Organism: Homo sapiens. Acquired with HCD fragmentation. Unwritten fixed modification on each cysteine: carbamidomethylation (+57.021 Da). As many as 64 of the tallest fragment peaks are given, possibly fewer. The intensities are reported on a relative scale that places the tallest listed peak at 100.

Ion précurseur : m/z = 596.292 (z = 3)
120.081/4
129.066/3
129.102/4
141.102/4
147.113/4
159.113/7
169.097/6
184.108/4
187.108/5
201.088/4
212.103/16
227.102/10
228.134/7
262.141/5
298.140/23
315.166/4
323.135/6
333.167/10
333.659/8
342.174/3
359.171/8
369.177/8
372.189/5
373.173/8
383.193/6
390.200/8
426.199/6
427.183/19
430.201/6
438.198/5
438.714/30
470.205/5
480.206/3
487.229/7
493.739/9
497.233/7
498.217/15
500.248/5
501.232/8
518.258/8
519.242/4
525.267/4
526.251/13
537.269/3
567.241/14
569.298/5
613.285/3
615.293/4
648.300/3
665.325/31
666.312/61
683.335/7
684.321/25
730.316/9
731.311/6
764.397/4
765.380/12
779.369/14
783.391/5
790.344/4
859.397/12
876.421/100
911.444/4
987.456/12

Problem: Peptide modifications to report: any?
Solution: Yes, the peptide is modified: deamidation on Q5.

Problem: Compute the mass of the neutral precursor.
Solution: A neutral mass of 1785.854 Da follows from (m/z − 1.00728) × 3.

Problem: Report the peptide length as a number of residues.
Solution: The peptide is 16 residues long.

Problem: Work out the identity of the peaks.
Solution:
y1 +K: 147.11
y2 +D: 262.14
y3 +Q: 390.20
y4 +Q: 518.26
y5 +F: 665.33
y5 2+: 333.17
y6 +N: 779.37
y7 +P: 876.42
y7 2+: 438.71
b2 +AP: 169.10
b3 +E: 298.14
b4 +A: 369.18
b5 +Q(+0.98): 498.22
b7 +VS: 684.32
b8 +V: 783.39
b9 +Q: 911.44
y1-H2O: 129.10
y3-H2O: 372.19
y3-NH3: 373.17
y4-H2O: 500.25
y4-NH3: 501.23
y5-NH3: 648.30
y7-NH3: 859.40
y7-NH3 2+: 430.20
y8-NH3: 987.46
y8-H2O 2+: 493.74
b5-H2O: 480.21
b7-H2O: 666.31
b8-H2O: 765.38
a2: 141.10
internal-VS-CO: 159.11
internal-PN-CO: 184.11
internal-VS: 187.11
internal-EA: 201.09
internal-PN: 212.10
internal-PE: 227.10
internal-VQ: 228.13
internal-SVQ: 315.17
internal-PNF: 359.17
internal-PEAQ(+0.98): 427.18
internal-QPNF: 487.23
internal-PEAQ(+0.98)V: 526.25
internal-PEAQ(+0.98)VS: 613.29
internal-PNFQQ: 615.29
internal-PNFQQD: 730.32
imm F: 120.08

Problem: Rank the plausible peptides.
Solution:
- APEAQ(+0.98)VSVQPNFQQDK: 98%

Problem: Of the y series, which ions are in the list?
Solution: y1, y2, y3, y4, y5, y6 and y7.